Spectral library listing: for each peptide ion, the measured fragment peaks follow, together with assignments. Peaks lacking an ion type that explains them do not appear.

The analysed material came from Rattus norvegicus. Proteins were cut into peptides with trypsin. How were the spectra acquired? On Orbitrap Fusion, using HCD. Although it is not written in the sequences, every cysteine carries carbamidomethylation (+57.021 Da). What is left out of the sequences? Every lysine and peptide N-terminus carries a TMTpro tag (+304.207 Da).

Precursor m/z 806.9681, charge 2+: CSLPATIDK
```
305.214  536 = whole tag
383.229  67 = int LPAT
437.250  118 = a1
451.320  999 = y1
465.245  427 = b1
498.255  77 = int PATID
524.282  158 = a2
534.266  69 = b2-H2O
548.336  160 = y2-H2O
552.277  820 = b2
566.346  491 = y2
637.366  544 = a3
647.350  200 = b3-H2O
665.360  855 = b3
679.430  162 = y3
780.477  194 = y4
833.449  134 = b5
851.514  186 = y5
916.485  80 = b6-H2O
930.557  63 = y6-H2O
934.497  200 = b6
948.567  924 = y6
1047.584  57 = b7
1061.653  65 = y7
1148.682  81 = y8
1162.608  184 = b8
```
How sure: high, 99%

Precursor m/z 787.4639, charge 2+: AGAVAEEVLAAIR
```
158.092  205 = y1-NH3
175.119  999 = y1
271.176  149 = y2-NH3
305.214  485 = whole tag
330.129  142 = int AEE
348.256  422 = a1
376.251  471 = b1
430.278  168 = y4
433.273  163 = b2
504.310  462 = b3
543.361  128 = y5
603.378  434 = b4
642.429  448 = y6
674.416  385 = b5
771.472  347 = y7
778.461  113 = precursor-H2O²⁺
803.458  269 = b6
900.515  139 = y8
932.500  443 = b7
971.552  349 = y9
1031.569  247 = b8
1070.622  294 = y10
1141.653  157 = y11
1144.651  133 = b9
1198.677  423 = y12
```
How sure: high, 99%